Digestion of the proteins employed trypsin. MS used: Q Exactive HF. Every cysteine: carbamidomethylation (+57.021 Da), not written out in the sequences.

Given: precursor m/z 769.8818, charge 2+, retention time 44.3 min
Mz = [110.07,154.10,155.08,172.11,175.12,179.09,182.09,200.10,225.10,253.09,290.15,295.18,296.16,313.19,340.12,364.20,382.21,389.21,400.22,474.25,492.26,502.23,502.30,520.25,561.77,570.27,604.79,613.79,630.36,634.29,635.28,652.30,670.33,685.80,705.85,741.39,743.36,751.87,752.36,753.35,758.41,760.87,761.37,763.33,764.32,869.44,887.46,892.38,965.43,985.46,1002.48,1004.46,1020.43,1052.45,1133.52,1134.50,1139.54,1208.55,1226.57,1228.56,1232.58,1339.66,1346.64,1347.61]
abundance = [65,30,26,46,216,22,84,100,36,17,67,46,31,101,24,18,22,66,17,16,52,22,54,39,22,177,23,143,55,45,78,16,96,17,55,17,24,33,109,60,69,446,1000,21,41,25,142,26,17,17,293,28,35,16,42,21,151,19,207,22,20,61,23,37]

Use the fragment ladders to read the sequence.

Precursor m/z 769.8818 at 2+ works out to 1537.749 Da neutral mass.

y series, read from the C-terminus, starting from water plus a proton (19.018):
y1 175.12: +156.10 = R
y2 290.15: +115.03 = D
y3 389.21: +99.06 = V
y5 630.36: +241.15 = possibly L/I + Q
y6 758.41: +128.05 = Q
y7 887.46: +129.05 = E
y8 1002.48: +115.02 = D
y9 1139.54: +137.06 = H
y10 1226.57: +87.03 = S
y11 1339.66: +113.09 = L/I
Last y ion to MH+: 199.10 = possibly A + Q

b fragments, read from the N-terminus, starting with one proton (1.007):
b2 200.10: +199.09 = possibly A + Q
b3 313.19: +113.09 = L/I
b4 400.22: +87.03 = S
b6 652.30: +252.08 = possibly D + H

Partial sequence: [199.09 Da]LSHDEQ[241.15 Da]VDR. L is written for L/I.

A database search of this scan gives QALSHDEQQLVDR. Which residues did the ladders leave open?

- QA: calculated 199.096, observed 199.09
- QL: calculated 241.143, observed 241.15
The whole peptide comes to 1537.748 Da, against 1537.749 measured.

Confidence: secure, 99%
What each peak is: 110.07 -> immonium H, 172.11 -> a(2)+, 175.12 -> y(1)+, 182.09 -> b(2)-H2O+, 200.10 -> b(2)+, 225.10 -> int. SH, 253.09 -> int. HD, 290.15 -> y(2)+, 295.18 -> b(3)-H2O+, 296.16 -> b(3)-NH3+, 313.19 -> b(3)+, 340.12 -> int. SHD, 382.21 -> b(4)-H2O+, 389.21 -> y(3)+, 400.22 -> b(4)+, 520.25 -> b(5)-NH3+, 570.27 -> y(9)++, 604.79 -> y(10)-H2O++, 613.79 -> y(10)++, 630.36 -> y(5)+, 634.29 -> b(6)-H2O+, 635.28 -> b(6)-NH3+, 652.30 -> b(6)+, 670.33 -> y(11)++, 705.85 -> y(12)++, 741.39 -> y(6)-NH3+, 758.41 -> y(6)+, 760.87 -> precursor-H2O++, 761.37 -> precursor-NH3++, 763.33 -> b(7)-H2O+, 764.32 -> b(7)-NH3+, 869.44 -> y(7)-H2O+, 887.46 -> y(7)+, 892.38 -> b(8)-NH3+, 985.46 -> y(8)-NH3+, 1002.48 -> y(8)+, 1020.43 -> b(9)-NH3+, 1133.52 -> b(10)-NH3+, 1139.54 -> y(9)+, 1226.57 -> y(10)+, 1232.58 -> b(11)-NH3+, 1339.66 -> y(11)+, 1346.64 -> b(12)-H2O+, 1347.61 -> b(12)-NH3+